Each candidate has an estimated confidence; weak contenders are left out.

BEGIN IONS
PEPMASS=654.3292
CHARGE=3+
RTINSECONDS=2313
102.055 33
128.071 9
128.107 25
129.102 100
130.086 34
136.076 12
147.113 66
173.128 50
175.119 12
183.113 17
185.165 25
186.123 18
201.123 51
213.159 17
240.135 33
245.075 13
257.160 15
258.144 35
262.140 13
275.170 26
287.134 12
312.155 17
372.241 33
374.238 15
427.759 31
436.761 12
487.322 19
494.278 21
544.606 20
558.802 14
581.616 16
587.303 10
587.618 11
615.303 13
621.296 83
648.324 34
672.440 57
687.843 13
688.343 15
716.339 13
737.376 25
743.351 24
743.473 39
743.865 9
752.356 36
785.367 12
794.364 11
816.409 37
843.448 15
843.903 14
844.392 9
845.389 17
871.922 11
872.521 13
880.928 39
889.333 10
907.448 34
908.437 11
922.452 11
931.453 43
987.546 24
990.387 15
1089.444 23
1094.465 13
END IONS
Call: VTEKEEEEDEAGKLVQK (99%)
Modifications: none
Formula: C82H137N21O34
Precursor error: +1.1 ppm
Bond coverage: 15 of 16
Protein: Ubiquitin carboxyl-terminal hydrolase (AXG93_2381s1230, A0A176VP45)
Neutral mass: 1959.966 Da
Identified fragments: {"129.102": "y1-H2O", "147.113": "y1", "672.440": "y6", "201.123": "b2", "173.128": "a2", "931.453": "y16^2", "743.473": "y7", "880.928": "y15^2", "816.409": "y14^2", "752.356": "y13^2", "258.144": "y2-NH3", "648.324": "parent-H2O^3", "130.086": "y1-NH3", "372.241": "y7^2", "102.055": "imm E", "427.759": "y8-H2O^2", "275.170": "y2", "185.165": "int. LV-CO", "987.546": "y9", "743.351": "y13-H2O^2", "1089.444": "b9", "494.278": "y9^2", "544.606": "y14^3", "487.322": "y4", "186.123": "int. GK", "845.389": "b7", "312.155": "b3-H2O", "213.159": "int. LV", "183.113": "b2-H2O", "374.238": "y3", "257.160": "y2-H2O", "688.343": "y12^2 13C", "843.903": "b15^2", "558.802": "y10^2", "872.521": "y8", "245.075": "int. ED", "687.843": "y12^2", "716.339": "b6", "436.761": "y8^2", "785.367": "b14-H2O^2", "794.364": "b14^2", "871.922": "y15-H2O^2", "922.452": "y16-H2O^2", "587.618": "y15^3", "587.303": "b5"}

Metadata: In terms of species, the sample is from Marchantia polymorpha. Recorded for this sample: run type: fraction series; material: thallus with rhizoids; pooled conditions: Tak-1, Tak-2, Mpfer-1, Mpmri-1; extract: strong cation exchange fractionation; fraction: SCX fraction 6. Proteolysis: trypsin. MS2 spectra: HCD, acquired on Q Exactive Plus.